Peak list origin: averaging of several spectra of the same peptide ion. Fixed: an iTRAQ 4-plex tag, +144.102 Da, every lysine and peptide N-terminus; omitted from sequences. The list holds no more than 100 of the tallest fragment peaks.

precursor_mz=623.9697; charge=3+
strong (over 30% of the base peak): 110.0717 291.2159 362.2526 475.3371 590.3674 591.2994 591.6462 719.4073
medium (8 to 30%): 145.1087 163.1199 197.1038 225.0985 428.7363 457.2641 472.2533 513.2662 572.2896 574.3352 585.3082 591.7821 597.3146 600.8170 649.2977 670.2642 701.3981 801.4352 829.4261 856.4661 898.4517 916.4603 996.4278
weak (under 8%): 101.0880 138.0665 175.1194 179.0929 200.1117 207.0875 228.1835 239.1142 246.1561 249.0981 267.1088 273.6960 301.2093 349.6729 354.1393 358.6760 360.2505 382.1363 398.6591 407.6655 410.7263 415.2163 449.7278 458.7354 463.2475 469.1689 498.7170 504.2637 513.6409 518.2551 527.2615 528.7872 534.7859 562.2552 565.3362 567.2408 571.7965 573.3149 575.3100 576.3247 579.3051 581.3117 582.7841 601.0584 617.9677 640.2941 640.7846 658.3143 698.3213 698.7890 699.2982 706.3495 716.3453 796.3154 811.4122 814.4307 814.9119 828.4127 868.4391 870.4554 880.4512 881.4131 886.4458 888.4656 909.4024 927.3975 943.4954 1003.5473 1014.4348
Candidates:
#1 RS(+79.97)SDGSLSHEDLAK - 55%
#2 RSS(+79.97)DGSLSHEDLAK - 40%
The peaks do not settle the modification site.
Ions assigned, taking the likeliest candidate: 110.0717 [Imm-H]; 145.1087 [intact tag]; 197.1038 [int. SH-CO]; 207.0875 [int. SH-H2O]; 225.0985 [int. SH]; 239.1142 [int. HE-CO]; 249.0981 [int. HE-H2O]; 267.1088 [int. HE]; 291.2159 [y1]; 301.2093 [b1]; 354.1393 [int. SHE]; 358.6760 [b6-H3PO4 2+]; 362.2526 [y2]; 382.1363 [int. HED]; 398.6591 [b6-H2O 2+]; 407.6655 [b6 2+]; 415.2163 [b7-H3PO4 2+]; 428.7363 [y6 2+]; 457.2641 [b3-H3PO4]; 458.7354 [b8-H3PO4 2+]; 463.2475 [y7-H2O 2+]; 469.1689 [int. SHED]; 472.2533 [y7 2+]; 475.3371 [y3]; 498.7170 [b8-H2O 2+]; 528.7872 [y8 2+]; 567.2408 [b9-H2O 2+]; 590.3674 [y4]; 591.2994 [p-H3PO4 3+]; 591.7821 [b10-H3PO4 2+]; 600.8170 [y10 2+]; 617.9677 [p-H2O 3+]; 640.7846 [b10 2+]; 649.2977 [b11-H3PO4 2+]; 670.2642 [b4]; 701.3981 [y5-H2O]; 716.3453 [b6-H3PO4]; 719.4073 [y5]; 796.3154 [b6-H2O]; 829.4261 [b7-H3PO4]; 856.4661 [y6]; 909.4024 [b7-H2O]; 916.4603 [b8-H3PO4]; 927.3975 [b7]; 943.4954 [y7]; 996.4278 [b8-H2O]; 1014.4348 [b8]

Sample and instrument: Sample origin: Mus musculus. Ion dissociation was performed by HCD.